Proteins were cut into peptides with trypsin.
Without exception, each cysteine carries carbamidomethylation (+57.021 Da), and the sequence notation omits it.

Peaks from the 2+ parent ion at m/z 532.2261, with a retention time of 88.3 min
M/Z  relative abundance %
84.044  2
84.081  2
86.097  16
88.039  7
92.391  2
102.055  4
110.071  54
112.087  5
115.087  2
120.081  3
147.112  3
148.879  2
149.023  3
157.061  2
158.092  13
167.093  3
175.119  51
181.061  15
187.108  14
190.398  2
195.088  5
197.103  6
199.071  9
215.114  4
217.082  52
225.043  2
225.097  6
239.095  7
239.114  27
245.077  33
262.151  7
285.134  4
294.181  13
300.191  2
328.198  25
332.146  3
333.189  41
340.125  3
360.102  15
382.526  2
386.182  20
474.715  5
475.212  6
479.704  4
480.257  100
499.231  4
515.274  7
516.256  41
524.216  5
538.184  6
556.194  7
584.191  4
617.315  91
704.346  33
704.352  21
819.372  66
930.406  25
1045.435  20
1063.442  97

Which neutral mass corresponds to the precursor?
By the relation M = (m/z − 1.00728) × 2, M is 1062.438 Da.

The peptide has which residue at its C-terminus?
Arginine [R].

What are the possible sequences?
DEDSHFASR
ID confidence: 0.99

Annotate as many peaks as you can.
| m/z | ion |
|---|---|
| 84.044 | immonium E-H2O |
| 88.039 | a1 |
| 102.055 | immonium E |
| 110.071 | immonium H |
| 112.087 | immonium R-NH3 |
| 120.081 | immonium F |
| 158.092 | y1-NH3 |
| 175.119 | y1 |
| 197.103 | internal SH-CO |
| 217.082 | a2 |
| 225.097 | internal SH |
| 245.077 | b2 |
| 262.151 | y2 |
| 285.134 | internal HF |
| 333.189 | y3 |
| 340.125 | internal DSH |
| 360.102 | b3 |
| 474.715 | y8++ |
| 480.257 | y4 |
| 584.191 | b5 |
| 617.315 | y5 |
| 704.346 | y6 |
| 819.372 | y7 |
| 930.406 | y8-H2O |
| 1063.442 | parent |

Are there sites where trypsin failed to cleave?
No missed cleavages.

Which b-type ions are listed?
b2, b3 and b5.